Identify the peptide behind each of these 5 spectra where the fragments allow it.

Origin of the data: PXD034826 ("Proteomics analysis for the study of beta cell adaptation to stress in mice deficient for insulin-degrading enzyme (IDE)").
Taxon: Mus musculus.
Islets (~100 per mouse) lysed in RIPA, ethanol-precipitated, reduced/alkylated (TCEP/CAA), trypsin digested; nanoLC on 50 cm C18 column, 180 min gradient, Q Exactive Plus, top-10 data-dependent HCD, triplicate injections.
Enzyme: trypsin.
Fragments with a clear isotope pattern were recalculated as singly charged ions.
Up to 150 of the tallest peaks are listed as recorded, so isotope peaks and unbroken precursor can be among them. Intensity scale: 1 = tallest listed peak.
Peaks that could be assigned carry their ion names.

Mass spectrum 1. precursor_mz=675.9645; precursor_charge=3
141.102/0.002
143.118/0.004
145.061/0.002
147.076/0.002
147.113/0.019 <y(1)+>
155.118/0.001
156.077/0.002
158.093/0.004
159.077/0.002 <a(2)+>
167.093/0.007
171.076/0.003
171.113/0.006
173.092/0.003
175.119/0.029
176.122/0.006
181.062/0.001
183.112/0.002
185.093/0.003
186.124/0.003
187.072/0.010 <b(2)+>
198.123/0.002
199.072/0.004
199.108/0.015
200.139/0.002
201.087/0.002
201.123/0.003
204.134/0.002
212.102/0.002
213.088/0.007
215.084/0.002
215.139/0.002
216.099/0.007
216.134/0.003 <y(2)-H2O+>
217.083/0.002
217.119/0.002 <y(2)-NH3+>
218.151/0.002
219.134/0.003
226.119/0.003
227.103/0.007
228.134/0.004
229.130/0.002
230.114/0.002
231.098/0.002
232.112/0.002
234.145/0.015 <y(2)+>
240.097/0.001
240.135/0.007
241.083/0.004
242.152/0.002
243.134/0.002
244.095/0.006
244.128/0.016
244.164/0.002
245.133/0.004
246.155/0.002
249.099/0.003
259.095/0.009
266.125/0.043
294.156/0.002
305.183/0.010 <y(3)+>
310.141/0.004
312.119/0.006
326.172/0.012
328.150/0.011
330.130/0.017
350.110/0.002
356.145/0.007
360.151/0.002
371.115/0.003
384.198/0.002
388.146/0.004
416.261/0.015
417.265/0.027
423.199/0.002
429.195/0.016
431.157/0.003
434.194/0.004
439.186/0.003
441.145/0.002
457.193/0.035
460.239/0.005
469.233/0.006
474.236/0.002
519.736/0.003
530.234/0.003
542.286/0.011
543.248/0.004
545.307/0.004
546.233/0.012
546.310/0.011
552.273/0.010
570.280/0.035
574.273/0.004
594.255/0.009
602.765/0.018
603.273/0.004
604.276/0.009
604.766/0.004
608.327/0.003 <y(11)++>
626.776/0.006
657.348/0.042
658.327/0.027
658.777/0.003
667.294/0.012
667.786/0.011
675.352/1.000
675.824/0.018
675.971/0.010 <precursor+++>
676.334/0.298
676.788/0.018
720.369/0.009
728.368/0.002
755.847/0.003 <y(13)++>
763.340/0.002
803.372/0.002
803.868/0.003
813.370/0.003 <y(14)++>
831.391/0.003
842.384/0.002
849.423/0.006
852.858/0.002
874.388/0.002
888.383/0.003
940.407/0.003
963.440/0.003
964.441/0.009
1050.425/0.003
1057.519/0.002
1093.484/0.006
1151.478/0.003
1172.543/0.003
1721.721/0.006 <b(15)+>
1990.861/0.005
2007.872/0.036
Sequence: EGVDDQESLRPSNQQASK with a calcium ion in place of two protons (+37.947 Da); the site is not settled
Conf.: tentative, 40%
Measured neutral mass: 2024.872 Da

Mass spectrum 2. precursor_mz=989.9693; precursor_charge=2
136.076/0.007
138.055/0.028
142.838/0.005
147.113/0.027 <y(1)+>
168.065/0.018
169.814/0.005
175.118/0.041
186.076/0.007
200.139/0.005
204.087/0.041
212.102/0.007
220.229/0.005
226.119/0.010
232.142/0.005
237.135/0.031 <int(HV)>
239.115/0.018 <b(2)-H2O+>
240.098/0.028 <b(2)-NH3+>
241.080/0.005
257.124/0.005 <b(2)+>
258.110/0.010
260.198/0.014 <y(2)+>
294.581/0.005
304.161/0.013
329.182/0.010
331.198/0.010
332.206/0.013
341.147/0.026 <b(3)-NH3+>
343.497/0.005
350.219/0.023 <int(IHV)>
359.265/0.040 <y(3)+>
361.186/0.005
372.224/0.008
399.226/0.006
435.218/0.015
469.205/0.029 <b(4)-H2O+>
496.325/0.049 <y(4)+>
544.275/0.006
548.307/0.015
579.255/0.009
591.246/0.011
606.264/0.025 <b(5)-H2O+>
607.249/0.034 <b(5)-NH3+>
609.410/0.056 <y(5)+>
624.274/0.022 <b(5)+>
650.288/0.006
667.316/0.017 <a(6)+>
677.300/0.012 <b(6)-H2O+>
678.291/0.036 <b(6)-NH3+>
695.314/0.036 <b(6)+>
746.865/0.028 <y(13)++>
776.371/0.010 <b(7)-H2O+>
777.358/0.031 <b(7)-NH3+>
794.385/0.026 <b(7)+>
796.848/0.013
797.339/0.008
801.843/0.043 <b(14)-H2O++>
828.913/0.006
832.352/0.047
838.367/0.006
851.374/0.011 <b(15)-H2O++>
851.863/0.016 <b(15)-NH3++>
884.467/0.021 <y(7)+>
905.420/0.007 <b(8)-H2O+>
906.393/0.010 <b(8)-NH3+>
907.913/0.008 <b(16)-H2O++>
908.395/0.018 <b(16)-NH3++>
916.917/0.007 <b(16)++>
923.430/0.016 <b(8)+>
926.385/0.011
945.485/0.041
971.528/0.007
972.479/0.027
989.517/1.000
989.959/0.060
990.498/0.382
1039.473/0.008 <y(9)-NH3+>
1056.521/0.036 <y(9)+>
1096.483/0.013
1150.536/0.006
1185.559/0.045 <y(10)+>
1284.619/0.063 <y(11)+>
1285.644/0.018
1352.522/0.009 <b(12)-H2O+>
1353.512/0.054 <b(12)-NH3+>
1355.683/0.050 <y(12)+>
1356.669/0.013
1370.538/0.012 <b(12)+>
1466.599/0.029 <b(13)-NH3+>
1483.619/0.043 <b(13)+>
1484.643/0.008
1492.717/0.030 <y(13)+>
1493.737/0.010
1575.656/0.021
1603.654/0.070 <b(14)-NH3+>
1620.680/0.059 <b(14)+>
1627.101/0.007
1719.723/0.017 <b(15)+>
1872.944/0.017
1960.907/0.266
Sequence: QQTQ[Deamidated]HAVEGDC[Carbamidomethyl]DIHVLK
Conf.: fairly confident, 85%
Alternatives: QQ[Deamidated]TQHAVEGDC[Carbamidomethyl]DIHVLK - doubtful, 10%
Positional isomers that this scan does not fully resolve.
Mods: deamidation on Q4 and carbamidomethylation on C11 | Monoisotopic mass: 1977.9214 Da | Measured neutral mass: 1977.924 Da | Stretches of unproven order: T3-Q4, G9-D10, C11-D12

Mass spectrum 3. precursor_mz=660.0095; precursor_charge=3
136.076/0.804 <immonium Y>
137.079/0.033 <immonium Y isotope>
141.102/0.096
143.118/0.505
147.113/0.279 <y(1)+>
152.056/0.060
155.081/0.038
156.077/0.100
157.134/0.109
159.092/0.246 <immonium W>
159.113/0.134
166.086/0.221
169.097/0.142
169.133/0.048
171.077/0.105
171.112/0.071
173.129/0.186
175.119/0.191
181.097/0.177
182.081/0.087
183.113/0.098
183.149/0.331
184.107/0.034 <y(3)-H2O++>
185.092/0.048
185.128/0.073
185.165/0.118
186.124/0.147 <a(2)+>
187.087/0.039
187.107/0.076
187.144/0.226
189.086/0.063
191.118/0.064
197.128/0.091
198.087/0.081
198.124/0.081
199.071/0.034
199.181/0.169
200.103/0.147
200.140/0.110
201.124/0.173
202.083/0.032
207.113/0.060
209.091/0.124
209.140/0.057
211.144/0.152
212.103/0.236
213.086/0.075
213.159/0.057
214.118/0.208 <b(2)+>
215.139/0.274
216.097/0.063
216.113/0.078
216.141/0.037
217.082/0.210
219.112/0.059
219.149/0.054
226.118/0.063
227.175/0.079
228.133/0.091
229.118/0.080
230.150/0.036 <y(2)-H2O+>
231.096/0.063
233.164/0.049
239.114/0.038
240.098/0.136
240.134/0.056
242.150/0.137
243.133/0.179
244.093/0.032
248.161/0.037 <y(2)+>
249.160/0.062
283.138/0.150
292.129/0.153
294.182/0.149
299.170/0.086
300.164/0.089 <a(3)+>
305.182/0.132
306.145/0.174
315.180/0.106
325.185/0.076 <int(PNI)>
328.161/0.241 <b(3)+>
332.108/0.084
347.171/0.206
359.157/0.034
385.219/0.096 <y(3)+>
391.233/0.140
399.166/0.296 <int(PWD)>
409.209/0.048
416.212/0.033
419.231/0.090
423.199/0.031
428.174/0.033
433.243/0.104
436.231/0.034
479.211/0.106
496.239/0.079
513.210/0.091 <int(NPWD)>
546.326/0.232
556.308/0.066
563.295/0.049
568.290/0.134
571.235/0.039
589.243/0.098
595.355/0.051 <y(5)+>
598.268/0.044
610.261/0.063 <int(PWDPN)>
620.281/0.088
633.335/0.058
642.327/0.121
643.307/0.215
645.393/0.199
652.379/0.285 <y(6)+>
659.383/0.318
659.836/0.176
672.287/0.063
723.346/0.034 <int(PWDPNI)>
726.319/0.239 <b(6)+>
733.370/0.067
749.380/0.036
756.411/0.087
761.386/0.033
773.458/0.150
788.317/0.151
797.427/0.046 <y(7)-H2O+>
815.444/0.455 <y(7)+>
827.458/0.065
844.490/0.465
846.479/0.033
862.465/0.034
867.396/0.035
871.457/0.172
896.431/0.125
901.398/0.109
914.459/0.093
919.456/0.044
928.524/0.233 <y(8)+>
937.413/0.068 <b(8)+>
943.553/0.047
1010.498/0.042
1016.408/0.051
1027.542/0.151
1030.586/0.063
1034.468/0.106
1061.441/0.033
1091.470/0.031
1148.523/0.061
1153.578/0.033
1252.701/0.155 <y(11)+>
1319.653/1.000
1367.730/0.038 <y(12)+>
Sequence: [Carbamidomethyl]-VGNPWDPNILYGPLHTK
Conf.: leaning, 70%
Measured neutral mass: 1977.007 Da

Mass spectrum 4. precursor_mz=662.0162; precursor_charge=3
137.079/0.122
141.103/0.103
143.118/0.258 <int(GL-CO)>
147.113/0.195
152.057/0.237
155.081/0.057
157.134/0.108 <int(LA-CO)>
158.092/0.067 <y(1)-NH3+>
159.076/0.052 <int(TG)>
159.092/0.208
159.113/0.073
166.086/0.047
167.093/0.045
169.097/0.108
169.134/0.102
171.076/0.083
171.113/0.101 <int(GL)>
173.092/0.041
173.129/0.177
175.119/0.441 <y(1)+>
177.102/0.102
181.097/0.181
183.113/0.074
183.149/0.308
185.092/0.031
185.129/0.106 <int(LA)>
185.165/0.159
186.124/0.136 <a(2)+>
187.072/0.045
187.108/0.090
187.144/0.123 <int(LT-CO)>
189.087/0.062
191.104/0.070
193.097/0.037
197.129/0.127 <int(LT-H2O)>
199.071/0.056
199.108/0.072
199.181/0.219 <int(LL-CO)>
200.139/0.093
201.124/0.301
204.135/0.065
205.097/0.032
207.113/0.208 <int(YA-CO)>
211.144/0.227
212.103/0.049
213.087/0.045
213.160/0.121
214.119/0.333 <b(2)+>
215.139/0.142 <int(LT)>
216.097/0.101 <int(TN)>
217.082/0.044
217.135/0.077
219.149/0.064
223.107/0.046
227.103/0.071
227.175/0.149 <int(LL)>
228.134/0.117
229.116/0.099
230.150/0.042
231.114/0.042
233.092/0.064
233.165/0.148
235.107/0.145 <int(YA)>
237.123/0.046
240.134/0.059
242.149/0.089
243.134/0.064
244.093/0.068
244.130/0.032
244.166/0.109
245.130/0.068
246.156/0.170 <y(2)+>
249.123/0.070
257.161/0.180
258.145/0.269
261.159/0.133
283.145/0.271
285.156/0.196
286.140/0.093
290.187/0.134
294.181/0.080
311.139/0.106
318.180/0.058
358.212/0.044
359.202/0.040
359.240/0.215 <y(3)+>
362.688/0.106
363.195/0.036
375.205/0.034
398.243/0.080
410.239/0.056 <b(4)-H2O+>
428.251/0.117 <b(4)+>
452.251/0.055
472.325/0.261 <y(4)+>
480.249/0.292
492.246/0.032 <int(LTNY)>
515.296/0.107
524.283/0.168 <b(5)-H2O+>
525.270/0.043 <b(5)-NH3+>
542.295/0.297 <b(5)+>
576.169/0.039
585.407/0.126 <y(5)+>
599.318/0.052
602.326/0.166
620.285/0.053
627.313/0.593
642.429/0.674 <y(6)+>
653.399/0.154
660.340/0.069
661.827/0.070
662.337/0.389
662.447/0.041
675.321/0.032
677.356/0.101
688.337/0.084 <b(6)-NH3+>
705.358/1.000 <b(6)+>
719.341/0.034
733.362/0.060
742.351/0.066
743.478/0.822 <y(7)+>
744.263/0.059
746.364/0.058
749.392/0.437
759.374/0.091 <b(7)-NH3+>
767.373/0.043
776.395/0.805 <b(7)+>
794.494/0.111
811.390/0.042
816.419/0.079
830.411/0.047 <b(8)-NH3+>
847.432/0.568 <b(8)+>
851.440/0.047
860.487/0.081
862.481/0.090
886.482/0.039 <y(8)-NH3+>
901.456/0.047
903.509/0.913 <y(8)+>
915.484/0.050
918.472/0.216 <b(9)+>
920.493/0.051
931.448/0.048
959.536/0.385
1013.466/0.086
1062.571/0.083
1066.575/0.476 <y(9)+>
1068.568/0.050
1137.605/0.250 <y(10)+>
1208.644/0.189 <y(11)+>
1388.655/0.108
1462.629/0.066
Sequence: [Carbamidomethyl]-VGLTNYAAAYC[Carbamidomethyl]TGLLLAR
Conf.: leaning, 65%
Measured neutral mass: 1983.027 Da

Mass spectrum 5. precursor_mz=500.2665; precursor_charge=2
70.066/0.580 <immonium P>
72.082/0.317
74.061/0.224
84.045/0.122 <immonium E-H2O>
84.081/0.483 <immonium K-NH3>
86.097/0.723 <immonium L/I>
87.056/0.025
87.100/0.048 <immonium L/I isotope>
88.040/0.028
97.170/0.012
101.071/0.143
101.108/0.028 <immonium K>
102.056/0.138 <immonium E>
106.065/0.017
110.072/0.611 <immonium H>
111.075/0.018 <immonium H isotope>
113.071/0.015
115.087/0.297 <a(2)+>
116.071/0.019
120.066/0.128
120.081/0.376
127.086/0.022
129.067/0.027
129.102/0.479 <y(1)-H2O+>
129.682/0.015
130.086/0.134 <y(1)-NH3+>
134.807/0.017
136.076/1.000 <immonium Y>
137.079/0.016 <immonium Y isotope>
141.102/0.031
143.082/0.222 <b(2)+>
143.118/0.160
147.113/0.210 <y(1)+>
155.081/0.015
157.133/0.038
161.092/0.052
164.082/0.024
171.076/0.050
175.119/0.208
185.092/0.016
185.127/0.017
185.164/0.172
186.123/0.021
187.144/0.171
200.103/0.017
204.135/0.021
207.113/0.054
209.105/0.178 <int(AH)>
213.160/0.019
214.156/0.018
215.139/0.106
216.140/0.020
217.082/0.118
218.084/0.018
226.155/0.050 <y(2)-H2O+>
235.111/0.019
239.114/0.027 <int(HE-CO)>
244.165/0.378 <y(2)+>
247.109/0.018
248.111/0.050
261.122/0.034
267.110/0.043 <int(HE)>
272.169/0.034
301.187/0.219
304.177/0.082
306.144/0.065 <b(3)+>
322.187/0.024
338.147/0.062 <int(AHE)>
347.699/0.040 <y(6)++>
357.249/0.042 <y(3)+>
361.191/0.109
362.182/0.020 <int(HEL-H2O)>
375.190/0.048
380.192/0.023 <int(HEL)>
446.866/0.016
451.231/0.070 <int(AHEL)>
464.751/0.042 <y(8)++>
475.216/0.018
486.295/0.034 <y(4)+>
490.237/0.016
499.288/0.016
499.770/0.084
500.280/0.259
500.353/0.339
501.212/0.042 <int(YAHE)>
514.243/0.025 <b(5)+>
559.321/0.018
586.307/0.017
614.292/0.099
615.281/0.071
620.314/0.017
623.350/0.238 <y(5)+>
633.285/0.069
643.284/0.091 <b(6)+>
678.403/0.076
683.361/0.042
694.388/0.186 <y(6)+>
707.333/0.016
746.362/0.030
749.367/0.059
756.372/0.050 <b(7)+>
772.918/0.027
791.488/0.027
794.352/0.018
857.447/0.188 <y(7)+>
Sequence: AAYAHELPK
Conf.: confident, 99%
Mods: none | Monoisotopic mass: 998.5185 Da | Measured neutral mass: 998.518 Da | Stretches of unproven order: none